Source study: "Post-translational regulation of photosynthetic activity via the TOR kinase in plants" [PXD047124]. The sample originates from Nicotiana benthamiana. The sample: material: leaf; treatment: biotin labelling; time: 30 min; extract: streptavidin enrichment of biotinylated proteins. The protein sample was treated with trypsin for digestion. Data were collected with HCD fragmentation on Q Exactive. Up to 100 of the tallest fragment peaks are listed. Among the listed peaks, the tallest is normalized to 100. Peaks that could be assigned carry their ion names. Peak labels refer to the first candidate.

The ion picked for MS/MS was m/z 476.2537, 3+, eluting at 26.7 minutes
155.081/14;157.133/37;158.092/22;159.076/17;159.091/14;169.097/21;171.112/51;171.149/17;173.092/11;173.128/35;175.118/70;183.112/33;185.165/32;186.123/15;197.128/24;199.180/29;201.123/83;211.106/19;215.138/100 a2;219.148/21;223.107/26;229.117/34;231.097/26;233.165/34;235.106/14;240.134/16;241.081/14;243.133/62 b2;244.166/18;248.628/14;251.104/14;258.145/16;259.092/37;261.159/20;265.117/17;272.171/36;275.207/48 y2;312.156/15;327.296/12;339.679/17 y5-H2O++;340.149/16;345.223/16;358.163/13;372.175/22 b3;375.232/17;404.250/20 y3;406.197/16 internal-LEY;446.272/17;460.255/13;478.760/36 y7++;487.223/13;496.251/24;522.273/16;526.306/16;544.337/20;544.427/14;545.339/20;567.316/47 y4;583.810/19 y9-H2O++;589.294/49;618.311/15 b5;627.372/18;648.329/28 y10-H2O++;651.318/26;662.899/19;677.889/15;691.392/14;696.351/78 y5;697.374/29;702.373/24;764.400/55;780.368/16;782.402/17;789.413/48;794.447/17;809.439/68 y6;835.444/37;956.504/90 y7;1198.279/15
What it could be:
- LEEVFLEYEKK, 99%
PTMs: none | Precursor mass error: +0.1 ppm | Share of listed intensity explained: 30% | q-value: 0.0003 | Precursor neutral mass: 1425.739 Da